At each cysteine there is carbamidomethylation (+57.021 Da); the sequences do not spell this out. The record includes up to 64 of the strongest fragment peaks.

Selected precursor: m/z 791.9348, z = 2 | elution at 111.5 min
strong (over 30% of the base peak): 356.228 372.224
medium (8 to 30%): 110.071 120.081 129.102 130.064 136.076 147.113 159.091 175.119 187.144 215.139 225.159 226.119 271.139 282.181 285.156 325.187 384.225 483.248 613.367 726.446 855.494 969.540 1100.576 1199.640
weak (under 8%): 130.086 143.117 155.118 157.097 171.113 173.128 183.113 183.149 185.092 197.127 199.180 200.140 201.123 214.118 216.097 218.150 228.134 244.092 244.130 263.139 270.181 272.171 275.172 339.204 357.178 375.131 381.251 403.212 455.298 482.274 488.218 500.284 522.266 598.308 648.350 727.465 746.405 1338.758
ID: GGVGLVMNELLQPGAK (confidence 99%)
Modifications: none
Chemical formula: C69H119N19O21S
Calculated monoisotopic mass: 1581.8549 Da
Error: +0.1 ppm
Matched intensity: 61%
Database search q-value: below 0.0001
Organism: Glycine max
Order not shown by the fragments: G1-V3
Marked peaks:
* 372.224 = y4+
* 356.228 = a5+
* 1100.576 = y10+
* 271.139 = b4+
* 384.225 = b5+
* 129.102 = y1-H2O+
* 1199.640 = y11+
* 969.540 = y9+
* 147.113 = y1+
* 226.119 = int QP
* 726.446 = y7+
* 613.367 = y6+
* 855.494 = y8+
* 339.204 = int LQP
* 357.178 = int NEL
* 143.117 = int GL-CO
* 201.123 = y2-NH3+
* 275.172 = y3+
* 270.181 = int VGL
* 214.118 = b3+
* 500.284 = y5+
* 171.113 = int GL
* 130.086 = y1-NH3+
* 375.131 = int MNE
* 648.350 = y12-NH3++
* 488.218 = int MNEL
* 244.092 = int NE
* 200.140 = y2-H2O+
* 216.097 = int NE-CO
* 218.150 = y2+
* 157.097 = int GV

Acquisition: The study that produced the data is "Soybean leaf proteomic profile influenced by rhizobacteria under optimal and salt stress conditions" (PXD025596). Derived from Glycine max. Experimental condition: material: leaf; setting: growth chamber, vermiculite; time: 28 days after planting. Digestion: trypsin. Data acquired on Q Exactive HF.